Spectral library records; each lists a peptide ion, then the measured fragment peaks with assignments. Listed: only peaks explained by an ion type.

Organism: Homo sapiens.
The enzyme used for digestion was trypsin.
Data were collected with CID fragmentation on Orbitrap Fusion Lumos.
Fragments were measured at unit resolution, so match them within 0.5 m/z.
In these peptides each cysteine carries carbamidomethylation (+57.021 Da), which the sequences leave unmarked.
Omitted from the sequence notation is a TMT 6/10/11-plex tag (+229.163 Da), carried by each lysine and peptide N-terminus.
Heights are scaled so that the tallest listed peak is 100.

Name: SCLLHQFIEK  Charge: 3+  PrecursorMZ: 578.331
376.3 (20) y1
377.2 (3) y1 M+1
420.8 (20) b5 2+
438.2 (18) y5-H2O 2+
484.8 (100) b6 2+
505.3 (38) y2
506.3 (3) y2 M+1
515.9 (16) y6 2+
558.4 (57) b7 2+
590.4 (8) b3
614.9 (33) b8 2+
618.4 (32) y3
619.4 (3) y3 M+1
679.2 (10) b9 2+
703.4 (33) b4
704.4 (5) b4 M+1
765.5 (46) y4
766.5 (7) y4 M+1
840.5 (23) b5
893.5 (15) y5
894.5 (3) y5 M+1
Probability correct: 99%

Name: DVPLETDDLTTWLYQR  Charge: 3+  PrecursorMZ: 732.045
303.2 (7) y2
444.3 (8) b2
445.3 (2) b2 M+1
449.2 (3) y3-NH3
466.3 (47) y3
467.3 (11) y3 M+1
557.9 (7) b8 2+
579.3 (26) y4
580.4 (8) y4 M+1
614.5 (17) b9 2+
654.5 (5) b4
655.9 (14) y10 2+ or b10-H2O 2+
665.0 (29) b10 2+
697.5 (21) y11-H2O 2+
706.6 (62) y11 2+
765.4 (31) y5
766.4 (14) y5 M+1
783.5 (9) b5
784.4 (5) b5 M+1
799.7 (94) b12-H2O 2+
808.7 (19) b12 2+
865.2 (100) b13 2+
946.7 (30) b14 2+
949.5 (2) y7-H2O
967.5 (16) y7
968.6 (8) y7 M+1
999.5 (2) b7
1114.5 (9) b8
1115.6 (5) b8 M+1
1227.6 (3) b9
1228.8 (2) b9 M+1
1429.8 (2) b11
Probability correct: 99%

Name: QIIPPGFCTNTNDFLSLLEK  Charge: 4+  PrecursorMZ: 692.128
376.3 (31) y1
377.2 (5) y1 M+1
471.3 (5) b2
487.3 (6) y2-H2O
505.4 (100) y2
506.4 (10) y2 M+1
567.5 (2) b3-NH3
584.4 (92) b3
585.4 (14) b3 M+1
600.5 (4) y3-H2O
618.4 (42) y3
619.3 (6) y3 M+1
681.4 (2) b4
704.9 (46) y10 2+
730.1 (8) b11 2+
731.5 (4) y4
761.7 (8) y11 2+
812.6 (15) y12 2+
817.5 (4) b6-H2O
835.5 (6) b6
892.6 (10) y13 2+
974.6 (3) b15 2+
982.6 (9) b7
983.6 (3) b7 M+1
1009.2 (13) b16-H2O 2+
1043.2 (4) y16 2+
1065.7 (13) b17-H2O 2+
1074.6 (4) b17 2+
1091.8 (3) y17 2+
1142.6 (2) b8
Probability correct: 99%

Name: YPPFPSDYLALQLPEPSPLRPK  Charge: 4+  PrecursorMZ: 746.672
376.3 (3) y1
393.2 (4) b1
512.4 (9) y7 2+
517.4 (2) b7 2+
599.0 (11) b8 2+
625.4 (100) y9 2+
655.5 (25) b9 2+
682.1 (35) y10 2+
691.0 (47) b10 2+
734.4 (8) b4
735.4 (3) b4 M+1
811.6 (9) b12 2+
837.9 (6) y13 2+
868.2 (92) b13 2+
1380.6 (3) b10
Probability correct: 99%

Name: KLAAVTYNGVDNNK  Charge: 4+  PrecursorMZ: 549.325
360.3 (28) y4 2+
376.3 (22) y1
377.3 (5) y1 M+1
490.3 (15) y2
491.2 (4) y2 M+1
603.6 (12) b7 2+
660.6 (19) b8 2+
689.2 (100) b9 2+
701.5 (6) y4-H2O
702.4 (30) y4-NH3
703.4 (5) y4-NH3 M+1
719.4 (25) y4
720.4 (9) y4 M+1
738.7 (76) b10 2+
796.2 (26) b11 2+
Probability correct: 99%